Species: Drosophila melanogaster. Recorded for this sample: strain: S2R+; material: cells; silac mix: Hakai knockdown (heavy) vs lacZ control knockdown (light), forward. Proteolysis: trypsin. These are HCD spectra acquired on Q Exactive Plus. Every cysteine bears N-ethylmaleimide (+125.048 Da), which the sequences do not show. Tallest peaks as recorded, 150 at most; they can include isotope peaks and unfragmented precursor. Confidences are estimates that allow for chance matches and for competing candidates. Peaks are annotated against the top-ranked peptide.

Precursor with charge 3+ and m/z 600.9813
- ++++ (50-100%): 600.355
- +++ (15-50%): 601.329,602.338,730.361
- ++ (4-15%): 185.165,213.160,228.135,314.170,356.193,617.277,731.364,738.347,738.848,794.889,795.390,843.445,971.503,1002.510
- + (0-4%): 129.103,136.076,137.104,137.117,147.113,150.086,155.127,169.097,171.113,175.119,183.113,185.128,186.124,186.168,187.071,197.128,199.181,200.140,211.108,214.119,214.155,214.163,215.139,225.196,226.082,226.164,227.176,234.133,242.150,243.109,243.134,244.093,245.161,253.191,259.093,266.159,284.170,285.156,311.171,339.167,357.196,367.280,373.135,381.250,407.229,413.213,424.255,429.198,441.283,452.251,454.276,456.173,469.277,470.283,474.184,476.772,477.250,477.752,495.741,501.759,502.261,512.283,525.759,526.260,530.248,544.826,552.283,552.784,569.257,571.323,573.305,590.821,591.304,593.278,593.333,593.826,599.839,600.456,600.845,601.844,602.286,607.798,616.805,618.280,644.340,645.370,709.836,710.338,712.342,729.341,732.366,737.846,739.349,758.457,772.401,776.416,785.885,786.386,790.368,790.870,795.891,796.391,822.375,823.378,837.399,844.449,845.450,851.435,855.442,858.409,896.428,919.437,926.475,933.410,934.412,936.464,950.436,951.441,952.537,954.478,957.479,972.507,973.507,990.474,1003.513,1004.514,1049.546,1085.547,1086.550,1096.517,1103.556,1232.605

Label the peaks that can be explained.
155.127 (y_1 +K[Label:13C(6)15N(2)]); 284.170 (y_2 +E); 454.276 (y_4 +AV); 776.416 (y_7 +GHQ); 1002.510 (y_9 +PE); 501.759 (y_9^2); 1103.556 (y_10 +T); 552.283 (y_10^2); 1232.605 (y_11 +E); 616.805 (y_11^2); 709.836 (y_13^2 +GE); 738.347 (y_14^2 +G); 794.889 (y_15^2 +I); 851.435 (y_16^2 +L); 213.160 (b_2 +VL); 137.117 (y_1-18); 266.159 (y_2-18); 1085.547 (y_10-18); 607.798 (y_11-18^2); 729.341 (y_14-18^2); 785.885 (y_15-18^2); 185.165 (a_2); 226.082 (internal-GGE-18); 228.135 (internal-IGG); 244.093 (internal-GGE); 373.135 (internal-GGEE); 186.168 (a_2 isotope); 214.163 (b_2 isotope); 502.261 (y_9^2 isotope); 552.784 (y_10^2 isotope); 710.338 (y_13^2 isotope); 738.848 (y_14^2 isotope); 739.349 (y_14^2 2nd isotope); 786.386 (y_15-18^2 isotope); 795.390 (y_15^2 isotope); 795.891 (y_15^2 2nd isotope); 796.391 (y_15^2 3rd isotope); 1003.513 (y_9 isotope); 1004.514 (y_9 2nd isotope); 1086.550 (y_10-18 isotope)

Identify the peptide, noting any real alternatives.
1. VLIGGEETPEGHQAVEK[Label:13C(6)15N(2)], near certain

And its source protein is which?
UDP-glucose 6-dehydrogenase (sgl, O02373), residues 174 to 190.